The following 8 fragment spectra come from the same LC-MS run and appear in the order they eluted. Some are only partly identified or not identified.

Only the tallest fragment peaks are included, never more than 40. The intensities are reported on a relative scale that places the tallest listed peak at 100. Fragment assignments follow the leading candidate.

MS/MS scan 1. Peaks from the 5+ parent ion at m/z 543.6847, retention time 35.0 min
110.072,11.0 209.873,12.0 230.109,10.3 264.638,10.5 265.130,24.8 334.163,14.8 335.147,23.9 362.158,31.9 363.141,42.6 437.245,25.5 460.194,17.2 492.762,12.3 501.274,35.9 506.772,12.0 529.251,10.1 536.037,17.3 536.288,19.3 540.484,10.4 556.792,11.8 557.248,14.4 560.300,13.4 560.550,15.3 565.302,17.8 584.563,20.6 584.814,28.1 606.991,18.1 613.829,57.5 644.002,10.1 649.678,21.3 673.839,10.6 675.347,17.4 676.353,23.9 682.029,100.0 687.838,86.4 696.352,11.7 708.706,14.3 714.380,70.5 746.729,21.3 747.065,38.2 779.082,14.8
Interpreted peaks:
110.072	immonium H
230.109	b5-H2O²⁺
362.158	b4-H2O
363.141	b4-NH3
437.245	y8²⁺
460.194	b5-NH3
492.762	y9-NH3²⁺
501.274	y9²⁺
556.792	y10-NH3²⁺
557.248	b6-NH3
565.302	y10²⁺
606.991	y17³⁺
613.829	y11²⁺
649.678	y18³⁺
682.029	y19³⁺
687.838	b14-NH3²⁺
696.352	b14²⁺
714.380	y20³⁺
746.729	y21³⁺
747.065	y21³⁺+i
779.082	y22³⁺
Proposed peptides:
#1 QGGHPPPPQGRPQGPPQQGGHPRPPR, probability 90%
Modifications: none
From protein: Salivary acidic proline-rich phosphoprotein 1/2 (PRH1, P02810)
Taxon: Homo sapiens
Measured neutral mass: 2713.387 Da

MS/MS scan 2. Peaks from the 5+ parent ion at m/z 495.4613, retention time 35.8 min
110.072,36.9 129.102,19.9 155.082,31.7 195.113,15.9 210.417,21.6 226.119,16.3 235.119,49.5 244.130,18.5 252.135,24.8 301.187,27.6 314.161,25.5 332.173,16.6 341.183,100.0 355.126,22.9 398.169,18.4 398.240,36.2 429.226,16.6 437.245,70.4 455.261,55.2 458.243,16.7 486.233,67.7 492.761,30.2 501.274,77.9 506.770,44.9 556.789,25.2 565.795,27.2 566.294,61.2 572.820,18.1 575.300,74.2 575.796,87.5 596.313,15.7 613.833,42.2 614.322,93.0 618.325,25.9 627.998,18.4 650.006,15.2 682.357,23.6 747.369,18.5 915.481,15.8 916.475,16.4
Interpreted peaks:
110.072	immonium H
155.082	internal GP
195.113	internal PP
226.119	internal PQ
235.119	b2
252.135	internal GPP
314.161	b3-H2O
332.173	b3
429.226	b4
437.245	y8²⁺
492.761	y9-NH3²⁺
501.274	y9²⁺
565.795	y10²⁺
566.294	b11-H2O²⁺
575.300	b11²⁺
575.796	b11²⁺+i
614.322	y11²⁺
650.006	y18³⁺
682.357	y19³⁺
Proposed peptides:
#1 HPPPPQGRPQGPPQ[Deamidated]QGGHPRPPR, probability 70%
#2 HPPPPQGRPQGPPQQ[Deamidated]GGHPRPPR, probability 15%
From protein: Salivary acidic proline-rich phosphoprotein 1/2 (PRH1, P02810)
Taxon: Homo sapiens
Measured neutral mass: 2472.270 Da

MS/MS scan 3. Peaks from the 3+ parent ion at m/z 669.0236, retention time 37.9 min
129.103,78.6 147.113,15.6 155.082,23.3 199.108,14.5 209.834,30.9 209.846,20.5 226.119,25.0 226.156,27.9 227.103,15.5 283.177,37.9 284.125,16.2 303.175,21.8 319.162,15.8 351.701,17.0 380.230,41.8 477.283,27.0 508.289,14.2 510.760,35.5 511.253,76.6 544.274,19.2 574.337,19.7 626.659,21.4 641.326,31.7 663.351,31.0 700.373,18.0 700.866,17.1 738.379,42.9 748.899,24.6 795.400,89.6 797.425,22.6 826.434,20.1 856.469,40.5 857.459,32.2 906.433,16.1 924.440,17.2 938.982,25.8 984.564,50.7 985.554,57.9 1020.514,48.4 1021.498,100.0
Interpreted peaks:
129.103	y1-H2O
147.113	y1
155.082	internal GP
199.108	internal PQ[Deamidated]-CO
226.119	internal PQ
226.156	b2
227.103	internal PQ[Deamidated]
283.177	internal PGK
284.125	internal PQ[Deamidated]G
303.175	b6²⁺
319.162	y3
351.701	b7²⁺
380.230	internal PPGK
477.283	internal PPPGK
508.289	b5
511.253	y10²⁺
544.274	y5
574.337	internal PPPPGK
641.326	y6
663.351	parent-NH3³⁺
700.866	y14²⁺
738.379	y7
795.400	y8
826.434	y17²⁺
856.469	b9
906.433	y9-H2O
924.440	y9
938.982	y19²⁺
984.564	b10
1021.498	y10
Proposed peptides:
#1 KPQGPPPPGKPQ[Deamidated]GPPPQGDK, probability 60%
#2 KPQ[Deamidated]GPPPPGKPQGPPPQGDK, probability 25%
#3 KPQGPPPPGKPQGPPPQGDK selected as M+1, probability 10%
Measured neutral mass: 2004.049 Da

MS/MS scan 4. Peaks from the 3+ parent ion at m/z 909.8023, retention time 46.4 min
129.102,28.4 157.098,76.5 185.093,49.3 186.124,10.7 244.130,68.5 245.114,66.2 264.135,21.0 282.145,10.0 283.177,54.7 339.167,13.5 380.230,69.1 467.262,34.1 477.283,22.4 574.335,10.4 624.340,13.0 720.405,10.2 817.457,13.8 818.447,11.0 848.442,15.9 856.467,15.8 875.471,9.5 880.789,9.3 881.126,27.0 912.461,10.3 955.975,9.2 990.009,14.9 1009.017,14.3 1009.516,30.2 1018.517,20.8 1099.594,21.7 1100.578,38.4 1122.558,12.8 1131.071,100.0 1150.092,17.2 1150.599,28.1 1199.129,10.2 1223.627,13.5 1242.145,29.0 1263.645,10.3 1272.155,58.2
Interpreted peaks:
157.098	a2
185.093	b2
186.124	internal GK
244.130	y2
264.135	b3-H2O
282.145	b3
283.177	internal PGK
339.167	b4
380.230	internal PPGK
467.262	b5
477.283	internal PPGKP
574.335	internal PPPPGK
720.405	y7
817.457	y8
848.442	y25³⁺
880.789	y26³⁺
881.126	y26³⁺+i
955.975	b19²⁺
990.009	y19²⁺
1009.516	y20-H2O²⁺
1018.517	y20²⁺
1100.578	y11
1122.558	y22-NH3²⁺
1131.071	y22²⁺
1223.627	y24²⁺
1263.645	y25-NH3²⁺
1272.155	y25²⁺
Proposed peptides:
#1 SPPGKPQGPPQQEGNKPQ[Deamidated]GPPPPGKPQ, probability 45%
#2 SPPGKPQGPPQQEGN[Deamidated]KPQGPPPPGKPQ, probability 10%
#3 SPPGKPQGPPQQ[Deamidated]EGNKPQGPPPPGKPQ, probability 10%
#4 SPPGKPQGPPQ[Deamidated]QEGNKPQGPPPPGKPQ, probability 10%
Measured neutral mass: 2726.385 Da

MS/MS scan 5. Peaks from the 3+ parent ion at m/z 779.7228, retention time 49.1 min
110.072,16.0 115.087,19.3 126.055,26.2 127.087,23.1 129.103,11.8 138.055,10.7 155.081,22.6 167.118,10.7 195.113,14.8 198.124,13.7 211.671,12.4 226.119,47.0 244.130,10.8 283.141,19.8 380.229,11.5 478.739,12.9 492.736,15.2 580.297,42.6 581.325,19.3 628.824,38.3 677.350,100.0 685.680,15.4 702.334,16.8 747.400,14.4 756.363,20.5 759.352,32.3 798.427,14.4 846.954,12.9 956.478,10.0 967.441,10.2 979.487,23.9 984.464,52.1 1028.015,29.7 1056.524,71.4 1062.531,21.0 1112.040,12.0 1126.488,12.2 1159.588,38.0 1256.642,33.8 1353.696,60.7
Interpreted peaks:
110.072	immonium H
127.087	internal GP-CO
155.081	internal GP
167.118	internal PP-CO
195.113	internal PP
198.124	a2
226.119	b2
244.130	y2
283.141	b3
492.736	b10²⁺
580.297	y11²⁺
628.824	y12²⁺
677.350	y13²⁺
685.680	y20³⁺
967.441	b10-NH3
979.487	y19²⁺
984.464	b10
1028.015	y20²⁺
1056.524	y21²⁺
1062.531	y10
1112.040	y22-NH3²⁺
1159.588	y11
1256.642	y12
1353.696	y13
Proposed peptides:
#1 PQGPPQQGGHPPPPQGRPQ[Deamidated]GPPQ, probability 55%
#2 PQGPPQQGGHPPPPQ[Deamidated]GRPQGPPQ, probability 30%
From protein: Salivary acidic proline-rich phosphoprotein 1/2 (PRH1, P02810)
Taxon: Homo sapiens
Measured neutral mass: 2336.147 Da

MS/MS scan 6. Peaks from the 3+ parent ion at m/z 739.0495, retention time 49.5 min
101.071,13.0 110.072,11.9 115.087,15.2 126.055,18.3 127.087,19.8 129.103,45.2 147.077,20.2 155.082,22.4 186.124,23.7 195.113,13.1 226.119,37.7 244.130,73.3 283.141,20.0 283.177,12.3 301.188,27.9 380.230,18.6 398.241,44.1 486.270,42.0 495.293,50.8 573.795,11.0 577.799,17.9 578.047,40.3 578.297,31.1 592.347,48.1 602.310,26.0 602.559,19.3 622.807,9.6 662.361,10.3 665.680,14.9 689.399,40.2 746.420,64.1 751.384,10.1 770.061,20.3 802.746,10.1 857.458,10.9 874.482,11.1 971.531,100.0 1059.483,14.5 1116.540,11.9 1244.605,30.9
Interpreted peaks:
101.071	immonium Q
127.087	internal GP-CO
129.103	y1-H2O
155.082	internal GP
186.124	b2
195.113	internal PP
226.119	b5-NH3²⁺
283.141	internal PQG
283.177	b3
301.188	y3
380.230	y4-H2O
398.241	y4
486.270	y10²⁺
495.293	y5
592.347	y6
622.807	b13²⁺
662.361	b7
689.399	y7
746.420	y8
857.458	y9-NH3
874.482	y9
971.531	y10
1116.540	b12
1244.605	b13
Proposed peptides:
#1 GKPQGPPPQGGN[Deamidated]QPQGPPPPPGK, probability 45%
#2 GKPQGPPPQ[Deamidated]GGNQPQGPPPPPGK, probability 40%
#3 GKPQGPPPQGGNQ[Deamidated]PQGPPPPPGK, probability 5%
#4 GKPQ[Deamidated]GPPPQGGNQPQGPPPPPGK, probability 5%
Measured neutral mass: 2214.127 Da

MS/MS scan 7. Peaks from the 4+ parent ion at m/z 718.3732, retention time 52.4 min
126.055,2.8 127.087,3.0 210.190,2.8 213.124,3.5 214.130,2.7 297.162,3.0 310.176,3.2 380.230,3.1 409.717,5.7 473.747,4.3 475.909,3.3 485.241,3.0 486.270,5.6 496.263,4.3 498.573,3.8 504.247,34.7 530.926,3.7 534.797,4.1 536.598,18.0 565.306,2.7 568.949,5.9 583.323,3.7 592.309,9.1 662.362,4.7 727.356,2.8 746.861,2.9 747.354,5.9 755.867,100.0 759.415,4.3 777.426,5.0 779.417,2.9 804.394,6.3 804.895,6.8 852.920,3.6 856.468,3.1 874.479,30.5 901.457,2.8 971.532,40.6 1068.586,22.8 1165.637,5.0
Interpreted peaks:
213.124	y2
214.130	b2
297.162	b6²⁺
310.176	y3
380.230	internal PPGK
409.717	b8²⁺
473.747	b9²⁺
485.241	b14³⁺
486.270	y10²⁺
496.263	b5
504.247	b15³⁺
534.797	y11²⁺
536.598	b16³⁺
565.306	internal PGKPQG
568.949	b17³⁺
583.323	y12²⁺
592.309	y6
727.356	b14²⁺
746.861	b15-H2O²⁺
747.354	b15-NH3²⁺
755.867	b15²⁺
777.426	y8
804.394	b16²⁺
804.895	b16²⁺+i
852.920	b17²⁺
874.479	y9
971.532	y10
1068.586	y11
1165.637	y12
Proposed peptides:
#1 GRPQGPPQQGGHQQGPPPPPPGKPQGPPP selected as M+1, probability 90%
Modifications: none
From protein: Salivary acidic proline-rich phosphoprotein 1/2 (PRH1, P02810)
Taxon: Homo sapiens
Measured neutral mass: 2869.464 Da (M+1 peak)

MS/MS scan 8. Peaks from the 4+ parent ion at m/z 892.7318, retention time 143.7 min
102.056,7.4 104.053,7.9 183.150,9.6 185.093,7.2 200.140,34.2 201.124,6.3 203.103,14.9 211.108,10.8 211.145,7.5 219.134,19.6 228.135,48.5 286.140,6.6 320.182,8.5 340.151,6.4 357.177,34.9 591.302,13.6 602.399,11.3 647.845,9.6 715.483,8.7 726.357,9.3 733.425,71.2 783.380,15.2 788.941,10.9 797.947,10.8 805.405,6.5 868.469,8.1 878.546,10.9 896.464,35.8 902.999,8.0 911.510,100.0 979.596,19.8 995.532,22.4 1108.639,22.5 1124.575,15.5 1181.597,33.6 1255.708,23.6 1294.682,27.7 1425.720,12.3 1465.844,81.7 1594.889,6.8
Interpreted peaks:
102.056	immonium E
183.150	internal PL-CO
185.093	internal TT-H2O
200.140	y3-NH3²⁺
201.124	internal LS
203.103	internal TT
211.145	internal PL
228.135	internal NL
320.182	b5-NH3²⁺
357.177	internal NLE
602.399	y5
715.483	y6
733.425	y12²⁺
788.941	y13-H2O²⁺
797.947	y13²⁺
878.546	y7
902.999	y15-NH3²⁺
911.510	y15²⁺
979.596	y8
1108.639	y9
1124.575	b9-NH3
1255.708	y10
1465.844	y12
1594.889	y13
Proposed peptides:
#1 KWN[Deamidated]LLQQQTTTTSSKNLEPLFETYLSVLRK, probability 25%
#2 KWNLLQ[Deamidated]QQTTTTSSKNLEPLFETYLSVLRK, probability 20%
#3 KWNLLQQ[Deamidated]QTTTTSSKNLEPLFETYLSVLRK, probability 20%
#4 KWNLLQQQ[Deamidated]TTTTSSKNLEPLFETYLSVLRK, probability 15%
Measured neutral mass: 3566.898 Da

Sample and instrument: Source species: Homo sapiens. Experimental condition: material: stimulated saliva; extract: LysC and trypsin digest; method: nano-LC C18 reversed phase, Q Exactive HF, top12 DDA HCD. Fragmentation was carried out by HCD.